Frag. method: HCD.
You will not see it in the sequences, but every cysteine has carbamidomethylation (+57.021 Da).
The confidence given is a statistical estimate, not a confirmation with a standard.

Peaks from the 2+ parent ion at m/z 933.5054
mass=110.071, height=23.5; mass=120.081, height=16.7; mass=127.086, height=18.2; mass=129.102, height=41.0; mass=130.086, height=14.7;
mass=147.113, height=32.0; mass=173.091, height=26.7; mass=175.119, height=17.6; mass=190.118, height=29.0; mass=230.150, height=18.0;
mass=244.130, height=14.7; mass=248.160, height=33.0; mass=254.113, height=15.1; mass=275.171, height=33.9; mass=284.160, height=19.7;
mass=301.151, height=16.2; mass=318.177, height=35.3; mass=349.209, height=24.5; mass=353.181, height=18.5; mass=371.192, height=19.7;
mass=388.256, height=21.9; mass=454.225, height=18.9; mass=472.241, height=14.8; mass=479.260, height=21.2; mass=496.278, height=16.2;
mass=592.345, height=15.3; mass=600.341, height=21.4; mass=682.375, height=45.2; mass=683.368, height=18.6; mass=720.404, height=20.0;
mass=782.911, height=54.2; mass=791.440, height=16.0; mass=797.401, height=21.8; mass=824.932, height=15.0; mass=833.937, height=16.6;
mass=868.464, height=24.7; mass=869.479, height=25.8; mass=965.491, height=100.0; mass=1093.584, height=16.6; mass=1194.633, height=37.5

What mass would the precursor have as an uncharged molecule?
Computed: 1864.996 Da. Method: (m/z − 1.00728) × 2.

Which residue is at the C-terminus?
Residue: lysine (K).

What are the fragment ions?
immonium F at 120.08, y1-H2O at 129.10, y1-NH3 at 130.09, y1 at 147.11, y2-H2O at 230.15, y2 at 248.16, b3-H2O at 284.16, y3 at 349.21, int(PSSV) at 371.19, int(PSSVT) at 472.24, y4 at 496.28, y6 at 682.38, y15++ at 782.91, y7 at 797.40, y9 at 965.49, y10 at 1093.58, y11 at 1194.63

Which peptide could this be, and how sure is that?
LSTPSSVTKPAN[+0.9840]SVFTTK (90%)

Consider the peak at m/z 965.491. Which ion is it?
m/z 965.491 = y9; the last 9 residues (PANSVFTTK), charge 1+.